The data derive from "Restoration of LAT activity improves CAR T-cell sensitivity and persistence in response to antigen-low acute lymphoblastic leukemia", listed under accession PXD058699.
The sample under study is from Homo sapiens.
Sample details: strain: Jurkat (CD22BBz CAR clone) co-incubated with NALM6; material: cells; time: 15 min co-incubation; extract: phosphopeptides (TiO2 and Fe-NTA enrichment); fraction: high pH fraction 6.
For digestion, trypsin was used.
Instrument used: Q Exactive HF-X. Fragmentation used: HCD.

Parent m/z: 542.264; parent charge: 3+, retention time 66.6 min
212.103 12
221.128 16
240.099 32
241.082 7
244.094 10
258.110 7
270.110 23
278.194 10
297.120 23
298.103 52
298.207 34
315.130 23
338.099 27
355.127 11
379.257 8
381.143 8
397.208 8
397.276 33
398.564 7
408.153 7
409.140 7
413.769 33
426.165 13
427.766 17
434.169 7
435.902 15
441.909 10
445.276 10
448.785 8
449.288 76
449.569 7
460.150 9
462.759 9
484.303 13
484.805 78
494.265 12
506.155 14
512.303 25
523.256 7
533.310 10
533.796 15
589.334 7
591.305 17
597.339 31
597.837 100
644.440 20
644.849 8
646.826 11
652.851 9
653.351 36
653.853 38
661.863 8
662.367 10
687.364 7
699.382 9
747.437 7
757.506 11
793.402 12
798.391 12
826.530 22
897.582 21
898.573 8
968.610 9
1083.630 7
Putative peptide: EGEQDAAS(ph)LK(+4)DVFK(+4), probability 99%
Modified residues: phosphorylation on S8, a SILAC label on K10 and a SILAC label on K14 | Chemical formula: C66H98[2H]8N17O28P | Monoisotopic mass: 1623.7633 Da | Bond coverage: 7 of 13 | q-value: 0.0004 | Source protein: Zinc finger CCCH domain-containing protein 4 (ZC3H4, Q9UPT8) | Residues: 1279-1292 | Taxon: Homo sapiens
Ion assignments: {"y9-H3PO4++": 484.805, "y8-H3PO4++": 449.288, "b3-H2O+": 298.103, "y2+": 298.207, "y7-H3PO4++": 413.769, "y3+": 397.276, "y4+": 512.303, "int. GEQ-H2O": 297.120, "int. GEQ": 315.130, "y7-H3PO4+": 826.530, "y10++": 591.305, "y9++": 533.796, "b4-H2O+": 426.165, "y6+": 757.506, "y11-NH3++": 646.826, "y7++": 462.759, "y13-H3PO4++": 699.382, "y9-H3PO4+": 968.610, "y6++": 379.257, "y10-H3PO4+": 1083.630, "int. DAA": 258.110}